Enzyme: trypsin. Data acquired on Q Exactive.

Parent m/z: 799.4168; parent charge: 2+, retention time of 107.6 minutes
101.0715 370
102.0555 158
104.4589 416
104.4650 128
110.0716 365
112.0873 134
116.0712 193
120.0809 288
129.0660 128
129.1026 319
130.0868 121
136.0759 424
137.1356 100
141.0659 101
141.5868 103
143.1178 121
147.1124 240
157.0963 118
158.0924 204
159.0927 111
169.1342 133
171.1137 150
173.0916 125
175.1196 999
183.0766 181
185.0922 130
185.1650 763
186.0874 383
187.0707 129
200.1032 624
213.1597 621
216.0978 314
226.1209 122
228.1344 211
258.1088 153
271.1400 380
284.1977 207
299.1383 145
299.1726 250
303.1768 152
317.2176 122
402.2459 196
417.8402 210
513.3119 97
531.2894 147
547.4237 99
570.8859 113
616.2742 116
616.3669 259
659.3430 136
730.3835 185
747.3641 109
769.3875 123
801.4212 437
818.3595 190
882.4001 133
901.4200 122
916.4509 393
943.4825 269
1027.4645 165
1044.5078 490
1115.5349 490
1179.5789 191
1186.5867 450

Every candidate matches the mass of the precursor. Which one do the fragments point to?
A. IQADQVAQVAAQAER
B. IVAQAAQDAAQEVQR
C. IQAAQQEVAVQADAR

Option B: IVAQAAQDAAQEVQR.

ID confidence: 99%
Interpreted peaks: [(175.1196, "y1"), (303.1768, "y2"), (402.2459, "y3"), (531.2894, "y4"), (659.3430, "y5"), (730.3835, "y6"), (801.4212, "y7"), (916.4509, "y8"), (1044.5078, "y9"), (1115.5349, "y10"), (1186.5867, "y11"), (213.1597, "b2"), (284.1977, "b3"), (158.0924, "y1-NH3"), (1179.5789, "b12-NH3"), (185.1650, "a2"), (143.1178, "int. VA-CO"), (171.1137, "int. VA"), (187.0707, "int. DA"), (200.1032, "int. AQ"), (228.1344, "int. VQ"), (258.1088, "int. QE"), (271.1400, "int. AQA"), (299.1726, "int. VAQ"), (101.0715, "Imm-Q"), (102.0555, "Imm-E"), (112.0873, "Imm-R-NH3")]